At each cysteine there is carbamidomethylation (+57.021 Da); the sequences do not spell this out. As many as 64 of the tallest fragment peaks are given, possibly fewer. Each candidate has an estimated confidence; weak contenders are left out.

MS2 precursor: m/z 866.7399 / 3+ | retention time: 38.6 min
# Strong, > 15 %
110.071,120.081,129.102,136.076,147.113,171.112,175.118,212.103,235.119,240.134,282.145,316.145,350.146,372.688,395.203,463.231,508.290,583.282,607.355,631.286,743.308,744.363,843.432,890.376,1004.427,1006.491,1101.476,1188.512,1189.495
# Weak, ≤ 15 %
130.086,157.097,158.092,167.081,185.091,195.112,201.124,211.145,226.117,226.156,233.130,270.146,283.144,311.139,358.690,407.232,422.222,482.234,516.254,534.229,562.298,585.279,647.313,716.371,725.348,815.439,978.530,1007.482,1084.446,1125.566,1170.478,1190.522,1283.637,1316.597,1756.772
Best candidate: PPSPHDLVYFEKSPNFCTYSGR
Estimated probability: 0.99
Not ruled out: n/a
PTMs: only the fixed ones
Chemical formula: C118H168N30O35S
Calculated mass: 2597.2009 Da
Precursor mass error: -1.2 ppm
Cleavages seen: 16 of 21
What each peak is:
1101.476  y(9)
120.081  imm(F)
1188.512  y(10)
843.432  b(8)
136.076  imm(Y)
890.376  y(7)
631.286  b(6)
744.363  b(7)
583.282  y(5)
316.145  b(6)^2+
110.071  imm(H)
1004.427  y(8)
743.308  y(6)
175.118  y(1)
1006.491  b(9)
212.103  int. PN
350.146  int. PHD
372.688  b(7)^2+
463.231  int. PHDL
235.119  int. PH
282.145  b(3)
562.298  int. PHDLV
482.234  y(4)
1316.597  y(11)
516.254  b(5)
185.091  int. PS
167.081  int. PS-18
195.112  b(2)
311.139  int. YF
815.439  a(8)
647.313  int. PSPHDL
422.222  b(8)^2+
283.144  y(5)-18^2+
1170.478  y(10)-18
158.092  y(1)-17
1084.446  y(9)-17
157.097  int. PS-28
534.229  int. PSPHD
716.371  a(7)

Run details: Recorded for this sample: run type: standard. Tandem mass spectra were obtained by HCD. Origin: chemical peptide synthesis.